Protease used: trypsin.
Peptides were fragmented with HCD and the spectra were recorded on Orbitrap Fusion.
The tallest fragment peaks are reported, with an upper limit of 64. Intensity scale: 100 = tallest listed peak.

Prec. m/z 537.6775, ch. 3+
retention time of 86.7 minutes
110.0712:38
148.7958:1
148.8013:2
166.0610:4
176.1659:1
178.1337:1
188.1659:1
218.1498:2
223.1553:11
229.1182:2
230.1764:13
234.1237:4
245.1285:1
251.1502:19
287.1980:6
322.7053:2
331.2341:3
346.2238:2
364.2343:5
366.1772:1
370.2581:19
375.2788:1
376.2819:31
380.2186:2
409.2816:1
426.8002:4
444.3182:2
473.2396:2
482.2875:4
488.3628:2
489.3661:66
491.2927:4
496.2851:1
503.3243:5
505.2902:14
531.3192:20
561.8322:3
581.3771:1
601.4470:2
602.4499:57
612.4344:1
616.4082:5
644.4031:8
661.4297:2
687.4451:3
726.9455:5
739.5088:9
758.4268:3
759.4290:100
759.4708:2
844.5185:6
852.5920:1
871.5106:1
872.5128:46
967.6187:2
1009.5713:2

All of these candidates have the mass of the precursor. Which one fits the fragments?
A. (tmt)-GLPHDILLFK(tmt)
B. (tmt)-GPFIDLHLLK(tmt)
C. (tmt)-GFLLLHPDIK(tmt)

Answer: B, (tmt)-GPFIDLHLLK(tmt). b and y ions that find a matching peak: 1 for A, 15 for B and 3 for C.

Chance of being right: 0.99
Explained peaks:
759.4290 → b5
489.3661 → y2
602.4499 → y3
872.5128 → b6
110.0712 → immonium H
376.2819 → y1
531.3192 → b3
370.2581 → y4++
251.1502 → LH internal
505.2902 → b7++
223.1553 → LH-CO internal
739.5088 → y4
644.4031 → b4
844.5185 → a6
287.1980 → b1
364.2343 → LHL internal
503.3243 → a3
616.4082 → a4
426.8002 → y5++
561.8322 → b8++
229.1182 → ID internal
967.6187 → y6
1009.5713 → b7
473.2396 → PFID internal
852.5920 → y5
496.2851 → b7-H2O++
366.1772 → DLH internal
245.1285 → PF internal